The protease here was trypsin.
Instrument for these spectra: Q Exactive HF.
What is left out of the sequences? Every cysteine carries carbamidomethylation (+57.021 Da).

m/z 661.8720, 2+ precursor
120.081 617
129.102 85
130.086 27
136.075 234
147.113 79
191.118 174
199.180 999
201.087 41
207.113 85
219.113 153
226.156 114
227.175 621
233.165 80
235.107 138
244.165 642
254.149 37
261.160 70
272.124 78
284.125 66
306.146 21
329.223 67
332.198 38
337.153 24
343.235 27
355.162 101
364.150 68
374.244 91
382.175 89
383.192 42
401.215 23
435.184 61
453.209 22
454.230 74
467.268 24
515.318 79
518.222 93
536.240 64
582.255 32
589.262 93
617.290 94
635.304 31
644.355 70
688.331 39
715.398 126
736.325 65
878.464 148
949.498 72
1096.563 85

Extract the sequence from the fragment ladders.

Precursor at m/z 661.8720 and 2+, hence neutral mass 1321.729 Da.

y ions: C-terminus first, starting mass water plus a proton (19.018):
y1 147.113: +128.095 = K
y2 244.165: +97.052 = P
y3 343.235: +99.070 = V
y5 515.318: +172.083 = a gap that fits A + T (order open)
y6 644.355: +129.037 = E
y7 715.398: +71.043 = A
y8 878.464: +163.066 = Y
y9 949.498: +71.034 = A
y10 1096.563: +147.065 = F
Subtract the last y ion from the whole peptide (MH+): 226.17 = tentatively L/I + L/I

b ions, from the N-terminus, starting at a proton (1.007):
b2 227.175: +226.168 = tentatively L/I + L/I
b3 374.244: +147.069 = F

What the steps support is [226.168]FAYAE[172.083]VPK; they leave the rest open.

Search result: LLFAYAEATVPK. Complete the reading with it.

- LL: calculated 226.168, observed 226.168
- AT: calculated 172.085, observed 172.083
Whole peptide: calculated 1321.728 Da, measured 1321.729.

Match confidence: confident, 99%
Ions assigned:
120.081  imm. F
129.102  y1-H2O
130.086  y1-NH3
136.075  imm. Y
147.113  y1
191.118  int(FA-CO)
199.180  a2
201.087  int(AE)
207.113  int(AY-CO)
219.113  int(FA)
226.156  y2-H2O
227.175  b2
233.165  int(LF-CO)
235.107  int(AY)
244.165  y2
261.160  int(LF)
272.124  int(AEA)
306.146  int(AYA)
332.198  int(LFA)
343.235  y3
364.150  int(YAE)
374.244  b3
382.175  int(FAY)
435.184  int(AYAE)
515.318  y5
644.355  y6
715.398  y7
878.464  y8
949.498  y9
1096.563  y10